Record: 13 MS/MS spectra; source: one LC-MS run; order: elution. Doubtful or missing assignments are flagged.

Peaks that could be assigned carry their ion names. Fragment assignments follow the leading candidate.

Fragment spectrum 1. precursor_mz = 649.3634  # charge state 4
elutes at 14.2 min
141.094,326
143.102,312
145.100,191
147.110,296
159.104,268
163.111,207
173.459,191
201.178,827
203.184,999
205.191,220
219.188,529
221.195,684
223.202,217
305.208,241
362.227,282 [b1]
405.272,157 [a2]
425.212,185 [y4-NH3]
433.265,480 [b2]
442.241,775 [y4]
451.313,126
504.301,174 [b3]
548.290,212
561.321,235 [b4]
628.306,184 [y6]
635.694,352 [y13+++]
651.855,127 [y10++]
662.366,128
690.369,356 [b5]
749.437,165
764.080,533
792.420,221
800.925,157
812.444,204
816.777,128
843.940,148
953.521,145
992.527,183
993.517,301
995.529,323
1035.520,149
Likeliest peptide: [iTRAQ8plex]-GAAGEP[Oxidation]GK[iTRAQ8plex]NGAK[iTRAQ8plex]GEP[Oxidation]GPR (35%)

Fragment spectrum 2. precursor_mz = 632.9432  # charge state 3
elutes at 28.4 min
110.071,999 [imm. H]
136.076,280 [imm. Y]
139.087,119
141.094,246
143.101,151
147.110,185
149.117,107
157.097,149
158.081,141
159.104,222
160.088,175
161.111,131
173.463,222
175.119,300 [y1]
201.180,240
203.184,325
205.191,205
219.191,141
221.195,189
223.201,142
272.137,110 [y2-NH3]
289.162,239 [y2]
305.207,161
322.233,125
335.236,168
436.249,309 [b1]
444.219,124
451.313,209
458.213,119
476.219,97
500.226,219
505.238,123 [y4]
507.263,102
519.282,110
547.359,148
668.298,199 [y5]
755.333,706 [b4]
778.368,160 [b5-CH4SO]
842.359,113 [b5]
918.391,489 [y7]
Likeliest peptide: [iTRAQ8plex]-MM[Oxidation]N[Deamidated]GSHYSYSENR (85%); [iTRAQ8plex]-M[Oxidation]MN[Deamidated]GSHYSYSENR (5%)
Localization is not certain.
Mods: an iTRAQ 8-plex tag on the N-terminus, oxidation on M2 and deamidation on N3 | Monoisotopic mass: 1895.8085 Da | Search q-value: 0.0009 | Species: Sus scrofa

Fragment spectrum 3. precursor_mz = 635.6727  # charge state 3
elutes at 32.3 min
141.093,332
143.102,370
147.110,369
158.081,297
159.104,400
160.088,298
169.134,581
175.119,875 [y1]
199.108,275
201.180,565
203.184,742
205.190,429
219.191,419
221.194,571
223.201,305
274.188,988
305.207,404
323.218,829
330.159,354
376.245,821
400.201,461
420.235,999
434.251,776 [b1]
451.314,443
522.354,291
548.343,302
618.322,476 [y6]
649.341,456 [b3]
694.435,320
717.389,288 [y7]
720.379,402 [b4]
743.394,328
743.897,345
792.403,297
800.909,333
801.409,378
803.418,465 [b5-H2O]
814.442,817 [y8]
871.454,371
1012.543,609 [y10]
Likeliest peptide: [iTRAQ8plex]-ESQATAPTPVGEAVSR via the M+1 peak (99%)
Mods: an iTRAQ 8-plex tag on the N-terminus | Monoisotopic mass: 1902.9954 Da | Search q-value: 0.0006

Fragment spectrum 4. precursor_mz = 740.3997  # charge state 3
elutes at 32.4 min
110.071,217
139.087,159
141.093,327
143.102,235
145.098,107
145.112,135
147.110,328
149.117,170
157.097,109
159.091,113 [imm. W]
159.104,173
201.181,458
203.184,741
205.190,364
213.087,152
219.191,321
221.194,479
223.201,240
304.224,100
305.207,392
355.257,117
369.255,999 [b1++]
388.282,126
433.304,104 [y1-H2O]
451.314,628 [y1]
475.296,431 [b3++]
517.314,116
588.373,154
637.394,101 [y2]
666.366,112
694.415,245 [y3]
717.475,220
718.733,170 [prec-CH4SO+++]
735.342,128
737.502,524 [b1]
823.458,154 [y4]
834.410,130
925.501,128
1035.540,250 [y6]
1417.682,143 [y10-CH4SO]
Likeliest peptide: [iTRAQ8plex]-K[iTRAQ8plex]PDM[Oxidation]SPDEGWK[iTRAQ8plex] via the M+1 peak (98%)
Mods: an iTRAQ 8-plex tag on the N-terminus, an iTRAQ 8-plex tag on K1, oxidation on M4 and an iTRAQ 8-plex tag on K11 | Monoisotopic mass: 2217.1868 Da | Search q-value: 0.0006

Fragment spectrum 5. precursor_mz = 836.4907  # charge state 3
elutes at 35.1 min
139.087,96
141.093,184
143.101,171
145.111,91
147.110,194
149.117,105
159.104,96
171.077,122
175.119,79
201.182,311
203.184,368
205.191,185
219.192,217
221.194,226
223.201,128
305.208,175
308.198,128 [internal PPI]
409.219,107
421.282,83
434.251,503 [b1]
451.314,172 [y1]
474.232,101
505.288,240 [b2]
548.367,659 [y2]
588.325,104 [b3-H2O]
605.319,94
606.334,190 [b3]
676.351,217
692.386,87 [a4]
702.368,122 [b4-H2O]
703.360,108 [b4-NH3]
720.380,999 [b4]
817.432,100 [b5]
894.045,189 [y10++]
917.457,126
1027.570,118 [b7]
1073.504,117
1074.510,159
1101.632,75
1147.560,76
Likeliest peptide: [iTRAQ8plex]-EATNPPIIQEEK[iTRAQ8plex]PK[iTRAQ8plex] via the M+1 peak (99%)
Mods: an iTRAQ 8-plex tag on the N-terminus, an iTRAQ 8-plex tag on K12 and an iTRAQ 8-plex tag on K14 | Monoisotopic mass: 2505.4571 Da | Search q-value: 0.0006

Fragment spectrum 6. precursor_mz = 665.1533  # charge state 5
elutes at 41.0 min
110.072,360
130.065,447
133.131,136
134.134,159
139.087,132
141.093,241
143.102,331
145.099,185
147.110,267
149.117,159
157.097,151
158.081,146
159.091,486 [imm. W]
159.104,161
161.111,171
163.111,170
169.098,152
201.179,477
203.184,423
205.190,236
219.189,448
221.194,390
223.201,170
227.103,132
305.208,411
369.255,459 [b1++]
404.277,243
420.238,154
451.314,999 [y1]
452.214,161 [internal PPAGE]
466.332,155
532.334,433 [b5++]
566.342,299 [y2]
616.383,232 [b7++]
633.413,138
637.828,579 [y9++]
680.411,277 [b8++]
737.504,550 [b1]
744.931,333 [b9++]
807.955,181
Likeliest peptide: [iTRAQ8plex]-K[iTRAQ8plex]PGTAPAQEWSVGEPPAGEEQDK[iTRAQ8plex] via the M+1 peak (90%)
Mods: an iTRAQ 8-plex tag on the N-terminus, an iTRAQ 8-plex tag on K1 and an iTRAQ 8-plex tag on K23 | Monoisotopic mass: 3319.7453 Da | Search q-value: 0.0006

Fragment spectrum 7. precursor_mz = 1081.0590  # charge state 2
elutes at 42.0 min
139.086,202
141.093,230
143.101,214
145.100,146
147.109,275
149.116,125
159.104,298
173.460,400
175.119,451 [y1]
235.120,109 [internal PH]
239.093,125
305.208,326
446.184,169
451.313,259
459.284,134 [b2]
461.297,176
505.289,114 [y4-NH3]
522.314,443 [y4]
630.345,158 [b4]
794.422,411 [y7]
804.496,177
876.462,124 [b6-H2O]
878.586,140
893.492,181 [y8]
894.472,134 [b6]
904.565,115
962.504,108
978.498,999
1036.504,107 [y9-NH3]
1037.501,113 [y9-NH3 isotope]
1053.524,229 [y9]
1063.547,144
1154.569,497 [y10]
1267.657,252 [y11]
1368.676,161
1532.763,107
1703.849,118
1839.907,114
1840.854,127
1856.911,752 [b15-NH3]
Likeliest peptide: [iTRAQ8plex]-PGGNYTITC[Carbamidomethyl]VGNTPHLR (99%)
Mods: an iTRAQ 8-plex tag on the N-terminus and carbamidomethylation on C9 | Monoisotopic mass: 2160.1053 Da | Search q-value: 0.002

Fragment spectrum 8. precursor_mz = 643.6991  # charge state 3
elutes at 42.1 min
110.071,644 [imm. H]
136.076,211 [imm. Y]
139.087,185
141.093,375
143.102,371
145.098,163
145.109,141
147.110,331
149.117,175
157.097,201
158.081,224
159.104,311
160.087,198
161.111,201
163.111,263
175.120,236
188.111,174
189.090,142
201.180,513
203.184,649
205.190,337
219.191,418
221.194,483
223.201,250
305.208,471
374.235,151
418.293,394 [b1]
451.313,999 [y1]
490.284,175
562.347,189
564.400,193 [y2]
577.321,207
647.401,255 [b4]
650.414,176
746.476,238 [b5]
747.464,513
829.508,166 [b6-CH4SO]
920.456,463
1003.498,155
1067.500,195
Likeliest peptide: [iTRAQ8plex]-LTGAVM[Oxidation]HYGNLK[iTRAQ8plex] via the M+1 peak (55%)

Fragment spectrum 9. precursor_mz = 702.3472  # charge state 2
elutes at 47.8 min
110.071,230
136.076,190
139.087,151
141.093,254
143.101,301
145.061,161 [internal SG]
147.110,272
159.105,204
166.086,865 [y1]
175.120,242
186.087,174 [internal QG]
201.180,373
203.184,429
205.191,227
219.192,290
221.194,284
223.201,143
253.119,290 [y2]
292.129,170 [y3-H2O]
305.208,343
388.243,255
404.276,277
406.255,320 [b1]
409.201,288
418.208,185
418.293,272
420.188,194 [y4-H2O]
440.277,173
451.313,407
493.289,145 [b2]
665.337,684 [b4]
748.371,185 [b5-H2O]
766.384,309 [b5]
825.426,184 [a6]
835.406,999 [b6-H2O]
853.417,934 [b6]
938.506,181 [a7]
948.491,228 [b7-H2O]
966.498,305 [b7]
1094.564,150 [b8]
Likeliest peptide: [iTRAQ8plex]-TSGDTSLQGSF (99%)
Mods: an iTRAQ 8-plex tag on the N-terminus | Monoisotopic mass: 1402.6883 Da | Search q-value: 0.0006 | Specificity: one end was not made by the enzyme

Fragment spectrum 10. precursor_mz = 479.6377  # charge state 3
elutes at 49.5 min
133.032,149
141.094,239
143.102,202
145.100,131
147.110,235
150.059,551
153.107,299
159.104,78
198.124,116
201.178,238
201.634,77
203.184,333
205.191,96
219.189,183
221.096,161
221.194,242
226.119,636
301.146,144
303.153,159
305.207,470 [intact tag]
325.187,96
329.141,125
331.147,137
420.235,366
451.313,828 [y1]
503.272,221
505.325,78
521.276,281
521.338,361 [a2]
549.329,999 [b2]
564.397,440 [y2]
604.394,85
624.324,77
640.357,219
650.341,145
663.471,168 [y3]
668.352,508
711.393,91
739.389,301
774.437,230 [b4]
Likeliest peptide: [iTRAQ8plex]-PFPQVIK[iTRAQ8plex] (95%)
Mods: an iTRAQ 8-plex tag on the N-terminus and an iTRAQ 8-plex tag on K7 | Monoisotopic mass: 1435.9012 Da | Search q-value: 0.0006

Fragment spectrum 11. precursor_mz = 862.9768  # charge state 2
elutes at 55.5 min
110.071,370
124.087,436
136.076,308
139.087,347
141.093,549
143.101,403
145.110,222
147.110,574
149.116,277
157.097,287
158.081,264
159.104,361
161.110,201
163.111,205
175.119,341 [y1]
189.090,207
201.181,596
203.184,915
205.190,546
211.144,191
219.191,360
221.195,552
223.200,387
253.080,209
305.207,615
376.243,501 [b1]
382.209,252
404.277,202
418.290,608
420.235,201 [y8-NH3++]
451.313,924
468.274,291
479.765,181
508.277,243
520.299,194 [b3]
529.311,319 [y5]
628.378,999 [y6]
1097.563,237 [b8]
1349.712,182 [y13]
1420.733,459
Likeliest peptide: [iTRAQ8plex]-AGSTFTIDVPISGR (75%)

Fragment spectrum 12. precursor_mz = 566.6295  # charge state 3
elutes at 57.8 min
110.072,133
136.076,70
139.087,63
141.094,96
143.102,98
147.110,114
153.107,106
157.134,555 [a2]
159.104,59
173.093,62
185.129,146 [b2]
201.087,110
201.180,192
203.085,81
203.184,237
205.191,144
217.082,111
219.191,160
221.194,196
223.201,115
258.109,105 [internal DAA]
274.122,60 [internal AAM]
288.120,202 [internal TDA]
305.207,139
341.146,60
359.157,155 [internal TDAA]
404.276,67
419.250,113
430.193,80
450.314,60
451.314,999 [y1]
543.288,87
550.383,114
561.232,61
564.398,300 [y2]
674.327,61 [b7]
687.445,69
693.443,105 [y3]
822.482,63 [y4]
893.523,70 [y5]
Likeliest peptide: AITDAAMMAEELK[iTRAQ8plex] (99%)
Mods: an iTRAQ 8-plex tag on K13 | Monoisotopic mass: 1696.8682 Da | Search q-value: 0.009

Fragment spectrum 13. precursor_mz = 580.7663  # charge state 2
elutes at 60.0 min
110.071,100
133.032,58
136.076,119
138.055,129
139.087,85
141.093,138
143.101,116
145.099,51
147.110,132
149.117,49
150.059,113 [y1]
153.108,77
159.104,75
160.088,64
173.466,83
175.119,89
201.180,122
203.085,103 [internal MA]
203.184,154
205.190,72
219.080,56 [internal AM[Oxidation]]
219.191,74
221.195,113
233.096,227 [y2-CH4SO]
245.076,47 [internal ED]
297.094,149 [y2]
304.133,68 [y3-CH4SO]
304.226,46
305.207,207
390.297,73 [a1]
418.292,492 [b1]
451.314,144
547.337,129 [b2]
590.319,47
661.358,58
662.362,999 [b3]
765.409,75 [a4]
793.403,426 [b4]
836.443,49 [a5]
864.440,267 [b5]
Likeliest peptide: [iTRAQ8plex]-IEDMAM[Oxidation]M (50%); [iTRAQ8plex]-LEDMAM[Oxidation]M (50%)
Leucine and isoleucine cannot be told apart here.

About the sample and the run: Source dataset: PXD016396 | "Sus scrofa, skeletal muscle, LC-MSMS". In terms of species, the sample is from Sus scrofa domesticus. Conditions of this sample: run type: fraction series; strain: Duroc x Landrace x Large White crossbred; material: longissimus dorsi skeletal muscle; multiplexed diets: control (1.31% lysine), lysine deficiency (0.83% lysine), lysine rescue, pooled reference; fraction: 8. The digesting enzyme was trypsin. For these measurements the instrument was Orbitrap Fusion and fragmentation was done by HCD.